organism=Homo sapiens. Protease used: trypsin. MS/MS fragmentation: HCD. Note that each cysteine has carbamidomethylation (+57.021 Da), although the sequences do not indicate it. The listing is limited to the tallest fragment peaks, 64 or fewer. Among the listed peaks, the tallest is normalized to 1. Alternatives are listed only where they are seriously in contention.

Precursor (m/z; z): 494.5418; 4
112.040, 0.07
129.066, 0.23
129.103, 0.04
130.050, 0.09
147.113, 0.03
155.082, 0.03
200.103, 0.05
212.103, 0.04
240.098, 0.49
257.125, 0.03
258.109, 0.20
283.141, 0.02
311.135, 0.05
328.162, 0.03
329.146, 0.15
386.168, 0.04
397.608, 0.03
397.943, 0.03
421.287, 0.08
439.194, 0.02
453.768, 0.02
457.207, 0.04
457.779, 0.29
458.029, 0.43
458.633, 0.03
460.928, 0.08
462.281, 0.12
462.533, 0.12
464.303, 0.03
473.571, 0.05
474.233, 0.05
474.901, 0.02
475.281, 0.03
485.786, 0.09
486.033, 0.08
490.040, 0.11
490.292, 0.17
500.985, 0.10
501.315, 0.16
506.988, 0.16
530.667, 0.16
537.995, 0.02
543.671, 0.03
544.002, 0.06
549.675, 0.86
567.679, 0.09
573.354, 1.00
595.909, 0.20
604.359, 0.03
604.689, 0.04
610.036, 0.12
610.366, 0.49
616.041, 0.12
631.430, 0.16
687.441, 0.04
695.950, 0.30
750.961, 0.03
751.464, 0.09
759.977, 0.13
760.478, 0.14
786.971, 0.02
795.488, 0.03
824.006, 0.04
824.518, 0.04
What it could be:
#1 [+42.0106]-SQAGAQEAPIKKKRPPVK (confidence 0.99)
Monoisotopic mass: 1974.1374 Da | Share of listed intensity explained: 68% | Residues whose order the peaks leave open: P9-V17
What each peak is: int AG at 129.066; y1-H2O at 129.103; b1 at 130.050; y1 at 147.113; int QA at 200.103; b2-H2O at 240.098; int QAG at 257.125; b2 at 258.109; b3-H2O at 311.135; int QAGA at 328.162; b3 at 329.146; b4 at 386.168; y10^3 at 397.608; y10^3 M+1 at 397.943; y11^3 at 421.287; b5-H2O at 439.194; b5 at 457.207; y17^4 at 462.281; y17^4 M+1 at 462.533; y12^3 at 464.303; p-H2O^4 at 490.040; p-H2O^4 M+1 at 490.292; y13^3 at 506.988; y14^3 at 530.667; y15^3 at 549.675; y16^3 at 573.354; y10^2 at 595.909; y17^3 at 616.041; y11^2 at 631.430; y12-NH3^2 at 687.441; y12^2 at 695.950; y13-NH3^2 at 751.464; y13^2 at 759.977; y13^2 M+1 at 760.478; y15^2 at 824.006